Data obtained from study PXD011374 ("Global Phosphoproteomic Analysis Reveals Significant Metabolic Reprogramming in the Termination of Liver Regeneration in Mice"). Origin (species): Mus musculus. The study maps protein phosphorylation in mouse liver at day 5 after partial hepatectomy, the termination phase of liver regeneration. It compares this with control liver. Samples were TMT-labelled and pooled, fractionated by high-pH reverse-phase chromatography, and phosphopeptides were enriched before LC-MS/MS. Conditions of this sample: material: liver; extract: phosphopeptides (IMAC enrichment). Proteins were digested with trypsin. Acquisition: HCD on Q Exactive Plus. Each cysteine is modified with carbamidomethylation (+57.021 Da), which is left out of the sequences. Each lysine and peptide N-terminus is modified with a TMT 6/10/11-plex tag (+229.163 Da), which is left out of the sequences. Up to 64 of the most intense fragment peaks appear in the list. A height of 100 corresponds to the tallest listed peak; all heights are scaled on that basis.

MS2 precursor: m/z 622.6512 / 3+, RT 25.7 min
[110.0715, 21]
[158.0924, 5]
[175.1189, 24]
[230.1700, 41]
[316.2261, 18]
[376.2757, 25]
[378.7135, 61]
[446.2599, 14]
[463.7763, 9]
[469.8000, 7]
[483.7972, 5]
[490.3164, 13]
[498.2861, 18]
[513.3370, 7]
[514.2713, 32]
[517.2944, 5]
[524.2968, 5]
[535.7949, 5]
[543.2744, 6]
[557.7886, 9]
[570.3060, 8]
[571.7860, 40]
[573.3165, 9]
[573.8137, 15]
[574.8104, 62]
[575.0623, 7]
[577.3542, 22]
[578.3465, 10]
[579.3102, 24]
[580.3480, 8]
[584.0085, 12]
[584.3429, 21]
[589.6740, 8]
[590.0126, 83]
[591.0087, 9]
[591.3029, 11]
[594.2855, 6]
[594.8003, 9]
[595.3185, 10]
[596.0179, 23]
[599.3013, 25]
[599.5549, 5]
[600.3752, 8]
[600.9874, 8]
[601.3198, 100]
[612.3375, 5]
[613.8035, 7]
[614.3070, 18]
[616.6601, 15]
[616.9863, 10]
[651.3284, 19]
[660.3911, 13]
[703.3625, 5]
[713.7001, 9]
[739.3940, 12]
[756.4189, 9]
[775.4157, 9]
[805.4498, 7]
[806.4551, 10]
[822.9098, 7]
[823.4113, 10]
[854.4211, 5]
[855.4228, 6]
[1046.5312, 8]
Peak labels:
  376.2757 y1+
  490.3164 y2+
  577.3542 y3+
  756.4189 b5+
  378.7135 b5++
  514.2713 b8++
  571.7860 b9++
  660.3911 y4-CH4SO+
  775.4157 y5-CH4SO+
  1046.5312 y8-CH4SO+
  739.3940 b5-NH3+
  601.3198 precursor-CH4SO+++
  230.1700 whole tag
Peptide matches:
* RAPSDVGDDM(+15.99)SNK [99%]
Calculated monoisotopic mass: 1864.9355 Da
Precursor error: -2.0 ppm
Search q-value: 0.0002
Taxon: Mus musculus